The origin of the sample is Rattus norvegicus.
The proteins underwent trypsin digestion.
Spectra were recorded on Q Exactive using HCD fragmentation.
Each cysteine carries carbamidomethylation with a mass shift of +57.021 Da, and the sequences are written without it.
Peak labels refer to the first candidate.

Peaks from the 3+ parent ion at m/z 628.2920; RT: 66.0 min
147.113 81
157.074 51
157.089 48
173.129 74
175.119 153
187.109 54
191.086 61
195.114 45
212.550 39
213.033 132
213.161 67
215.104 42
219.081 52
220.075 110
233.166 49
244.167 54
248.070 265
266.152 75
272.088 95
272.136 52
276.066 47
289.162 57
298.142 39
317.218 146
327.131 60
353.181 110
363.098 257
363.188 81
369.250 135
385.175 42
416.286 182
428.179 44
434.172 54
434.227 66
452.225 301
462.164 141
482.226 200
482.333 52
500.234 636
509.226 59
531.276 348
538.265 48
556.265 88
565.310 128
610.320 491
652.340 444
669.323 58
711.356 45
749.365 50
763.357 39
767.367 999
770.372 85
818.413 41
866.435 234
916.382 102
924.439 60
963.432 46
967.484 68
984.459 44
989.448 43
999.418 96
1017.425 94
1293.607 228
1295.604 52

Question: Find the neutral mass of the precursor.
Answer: 1881.854 Da, obtained as 3 × (m/z − 1.00728).

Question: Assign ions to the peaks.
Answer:
* 175.119 = y1+ +R
* 289.162 = y2+ +N
* 452.225 = y3+ +Y
* 565.310 = y4+ +L
* 652.340 = y5+ +S
* 767.367 = y6+ +D
* 866.435 = y7+ +V
* 967.484 = y8+ +T
* 1293.607 = y11+ +PND
* 711.356 = y12++ +K
* 248.070 = b2+ +SC
* 363.098 = b3+ +D
* 462.164 = b4+ +V
* 916.382 = b8+
* 1017.425 = b9+ +T
* 272.136 = y2-NH3+
* 749.365 = y6-H2O+
* 999.418 = b9-H2O+
* 220.075 = a2+
* 434.172 = a4+
* 187.109 = internal DV-CO
* 215.104 = internal DV
* 276.066 = internal CD
* 327.131 = internal PND
* 428.179 = internal PNDT

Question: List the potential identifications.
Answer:
1) SCDVKPNDTVDSLYNR | 0.99

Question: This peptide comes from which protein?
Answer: 10-formyltetrahydrofolate dehydrogenase (Aldh1l2, A0A8I5ZRH3), residues 173 to 188 (other genes whose proteins hold it: 1).

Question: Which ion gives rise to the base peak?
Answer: m/z 767.367 = y6+; the last 6 residues (DSLYNR), charge 1+.